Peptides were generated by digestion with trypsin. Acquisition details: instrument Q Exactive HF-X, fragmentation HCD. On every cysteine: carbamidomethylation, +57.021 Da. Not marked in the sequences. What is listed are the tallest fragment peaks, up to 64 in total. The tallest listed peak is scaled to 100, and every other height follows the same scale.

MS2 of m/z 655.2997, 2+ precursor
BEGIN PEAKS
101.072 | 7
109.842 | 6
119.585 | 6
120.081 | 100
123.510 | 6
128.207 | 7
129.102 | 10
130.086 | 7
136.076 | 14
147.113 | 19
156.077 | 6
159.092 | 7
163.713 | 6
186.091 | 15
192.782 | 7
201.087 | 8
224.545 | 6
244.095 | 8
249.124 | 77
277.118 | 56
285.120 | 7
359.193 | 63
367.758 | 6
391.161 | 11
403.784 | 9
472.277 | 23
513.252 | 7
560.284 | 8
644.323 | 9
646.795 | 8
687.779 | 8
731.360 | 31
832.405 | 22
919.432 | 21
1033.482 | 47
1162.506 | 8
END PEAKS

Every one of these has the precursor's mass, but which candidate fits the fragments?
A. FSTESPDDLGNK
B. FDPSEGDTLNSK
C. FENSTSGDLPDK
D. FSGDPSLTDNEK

(C)
Compare the matched b and y ions: 2 for A, 2 for B, 10 for C and 2 for D.

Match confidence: 0.99
Annotation:
120.081: F immonium
129.102: y1-H2O
130.086: y1-NH3
147.113: y1
244.095: internal-EN
249.124: a2
277.118: b2
359.193: y3
391.161: b3
472.277: y4
644.323: y6
731.360: y7
832.405: y8
919.432: y9
1033.482: y10